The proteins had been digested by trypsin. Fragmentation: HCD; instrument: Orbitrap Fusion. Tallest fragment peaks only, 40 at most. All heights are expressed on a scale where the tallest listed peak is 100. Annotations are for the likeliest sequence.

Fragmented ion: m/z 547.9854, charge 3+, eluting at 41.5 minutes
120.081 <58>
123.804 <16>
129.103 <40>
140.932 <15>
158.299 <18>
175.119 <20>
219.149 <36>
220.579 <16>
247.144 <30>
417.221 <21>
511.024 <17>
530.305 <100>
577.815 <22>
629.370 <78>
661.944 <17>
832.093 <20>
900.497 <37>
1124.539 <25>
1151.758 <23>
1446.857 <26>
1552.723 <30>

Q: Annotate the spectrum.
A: 175.119 y1, 417.221 y3, 530.305 y4, 629.370 y5, 577.815 y11++, 247.144 b2, 900.497 b9, 219.149 a2, 120.081 imm F

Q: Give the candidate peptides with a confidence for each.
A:
1. VFIKPGSGNIVINQR | 99%

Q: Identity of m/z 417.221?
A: That peak, m/z 417.221, is y3: the last 3 residues (NQR), charge 1+.

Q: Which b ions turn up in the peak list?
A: b2 and b9.

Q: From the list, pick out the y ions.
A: y1, y3, y4, y5 and y11.

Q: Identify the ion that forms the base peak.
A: At m/z 530.305: y4, corresponding to the last 4 residues (INQR), charge 1+.